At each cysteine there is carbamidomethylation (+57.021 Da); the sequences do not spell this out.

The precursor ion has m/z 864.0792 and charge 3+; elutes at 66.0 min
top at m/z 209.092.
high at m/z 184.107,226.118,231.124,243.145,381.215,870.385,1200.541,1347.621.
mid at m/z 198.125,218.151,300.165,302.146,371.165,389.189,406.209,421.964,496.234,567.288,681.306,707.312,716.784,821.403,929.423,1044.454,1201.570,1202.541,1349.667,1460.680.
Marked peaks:
218.151	y2
226.118	b2-NH3
243.145	b2
381.215	y3
389.189	b3-NH3
406.209	b3
496.234	y4
567.288	y5
929.423	y8
1044.454	y9
1200.541	y11
1347.621	y12
1460.680	y13
Proposed sequence: NKYEDTNKHLFGVDFTNADYAK
Assignment confidence: very strong, 99%
Precursor error: +0.8 ppm
Backbone bonds with an ion: 11 of 21
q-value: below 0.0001
Protein match: Pyruvate oxidase (spxB, Q54970)
Residues: 476-497
Organism: Streptococcus pneumoniae
Order not shown by the fragments: N1-K2, E4-H9, G12-V13, F15-N17, A21-K22

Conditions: Organisms in this study: Streptococcus pneumoniae TIGR4 and Streptococcus pneumoniae D39. Filtered lysates separated on Superdex 75 SEC; fractions 4-5 concentrated (10 kDa cutoff), run on 12% SDS-PAGE, Coomassie-stained bands excised and trypsin-digested; LC-MS/MS on Q Exactive HF. Experimental condition: strain: D39; genotype: wild type; material: cell lysate; extract: size-exclusion fractions 4-5, >10 kDa, SDS-PAGE band. The protease used was trypsin. MS/MS acquired on Q Exactive HF.